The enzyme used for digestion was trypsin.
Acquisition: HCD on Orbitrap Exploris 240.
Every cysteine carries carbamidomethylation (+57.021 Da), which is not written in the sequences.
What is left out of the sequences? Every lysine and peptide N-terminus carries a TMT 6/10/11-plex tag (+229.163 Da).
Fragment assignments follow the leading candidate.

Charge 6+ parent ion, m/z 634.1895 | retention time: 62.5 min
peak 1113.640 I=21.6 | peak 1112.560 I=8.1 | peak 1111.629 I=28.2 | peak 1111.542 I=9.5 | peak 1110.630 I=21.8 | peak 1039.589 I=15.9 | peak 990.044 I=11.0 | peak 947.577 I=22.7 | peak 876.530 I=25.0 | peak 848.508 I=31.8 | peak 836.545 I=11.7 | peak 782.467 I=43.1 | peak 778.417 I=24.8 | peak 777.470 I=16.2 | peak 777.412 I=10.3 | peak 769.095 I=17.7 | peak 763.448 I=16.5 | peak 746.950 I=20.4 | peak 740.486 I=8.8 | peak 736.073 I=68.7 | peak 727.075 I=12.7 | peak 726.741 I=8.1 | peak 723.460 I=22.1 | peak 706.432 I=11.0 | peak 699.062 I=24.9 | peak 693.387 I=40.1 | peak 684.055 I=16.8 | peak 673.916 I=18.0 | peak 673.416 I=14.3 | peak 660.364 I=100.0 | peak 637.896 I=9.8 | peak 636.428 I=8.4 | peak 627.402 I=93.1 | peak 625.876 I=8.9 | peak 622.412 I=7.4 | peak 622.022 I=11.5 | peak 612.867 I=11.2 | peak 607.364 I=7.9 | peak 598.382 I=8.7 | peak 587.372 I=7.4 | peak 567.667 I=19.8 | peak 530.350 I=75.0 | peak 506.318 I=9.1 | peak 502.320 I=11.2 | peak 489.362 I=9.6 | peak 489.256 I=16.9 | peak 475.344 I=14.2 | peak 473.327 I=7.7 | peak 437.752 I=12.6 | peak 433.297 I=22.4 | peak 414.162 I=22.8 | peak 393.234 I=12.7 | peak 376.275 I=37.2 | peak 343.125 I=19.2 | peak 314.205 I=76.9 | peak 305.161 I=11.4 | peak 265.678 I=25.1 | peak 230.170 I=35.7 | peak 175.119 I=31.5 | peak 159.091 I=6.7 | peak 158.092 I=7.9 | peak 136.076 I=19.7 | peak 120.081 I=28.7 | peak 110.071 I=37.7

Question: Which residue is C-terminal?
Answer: K, lysine.

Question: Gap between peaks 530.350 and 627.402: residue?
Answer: With a residue mass of 97.053, proline (P) matches the gap of 97.052.

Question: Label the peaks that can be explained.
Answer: Imm-H 110.071, Imm-F 120.081, Imm-Y 136.076, whole tag 230.170, y3^2 265.678, y4^2 314.205, y1 376.275, y2 433.297, b5^2 502.320, y3 530.350, b12^3 567.667, b7^2 587.372, b13^3 622.022, y4 627.402, b8^2 637.896, b14^3 660.364, b9^2 673.416, b9^2 13C 673.916, b15^3 693.387, y5-17 723.460, b16^3 736.073, y5 740.486, b10^2 746.950, b17^3 769.095, b11^2 782.467, b14^2 990.044

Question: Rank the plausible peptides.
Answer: VKPGYLGTAFAHYDVQVIDEQGNVLPPGK (0.99)
Probably mixed in: YLTVAAVFR (2+, m/z 634.88): y1 175.119, b2 506.318, b3 607.364, b4 706.432, y7 763.448, b5 777.470, b6 848.508, y8 876.530, b7 947.577